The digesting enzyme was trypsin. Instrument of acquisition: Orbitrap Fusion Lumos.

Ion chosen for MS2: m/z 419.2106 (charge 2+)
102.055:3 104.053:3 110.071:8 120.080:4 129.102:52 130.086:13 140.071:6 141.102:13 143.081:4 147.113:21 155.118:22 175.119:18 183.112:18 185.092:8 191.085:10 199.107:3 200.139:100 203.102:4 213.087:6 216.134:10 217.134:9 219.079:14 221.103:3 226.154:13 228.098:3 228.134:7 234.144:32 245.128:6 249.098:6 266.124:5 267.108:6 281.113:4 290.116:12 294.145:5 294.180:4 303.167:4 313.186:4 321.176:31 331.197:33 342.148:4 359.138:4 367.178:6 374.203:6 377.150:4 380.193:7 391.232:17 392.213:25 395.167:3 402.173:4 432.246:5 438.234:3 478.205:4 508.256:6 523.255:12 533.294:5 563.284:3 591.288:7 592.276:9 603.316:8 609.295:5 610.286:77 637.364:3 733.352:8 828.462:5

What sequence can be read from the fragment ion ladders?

The precursor ion (m/z 419.2106, charge 2+) has a neutral mass of 836.407 Da.

Starting from water plus a proton (19.018), the y series reads from the C-terminus:
y1 147.113: +128.095 = K
y2 234.144: +87.031 = S
y3 321.176: +87.032 = S
y4 392.213: +71.037 = A
y5 523.255: +131.042 = M
y6 610.286: +87.031 = S
From the final y ion to the full peptide (MH+): 227.13 = a gap that may be A + R, or L/I + N, or Q + V (this step gives no order)

Result: [227.13 Da]SMASSK, incomplete where a mass is shown.

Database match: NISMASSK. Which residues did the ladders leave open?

Gap 227.13 -> NI (227.127)
Whole peptide: calculated 836.406 Da, measured 836.407.

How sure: very high, 99%
Interpreted peaks: a2+ (200.139) | y6+ (610.286) | y1-H2O+ (129.102) | y2+ (234.144) | y3+ (321.176) | y4+ (392.213) | y1+ (147.113) | SM internal (219.079) | y1-NH3+ (130.086) | y5+ (523.255) | SMA internal (290.116) | SM-CO internal (191.085) | y2-H2O+ (216.134) | y6-H2O+ (592.276) | b2+ (228.134) | y4-H2O+ (374.203) | SMAS internal (377.150) | y3-H2O+ (303.167) | immonium M (104.053)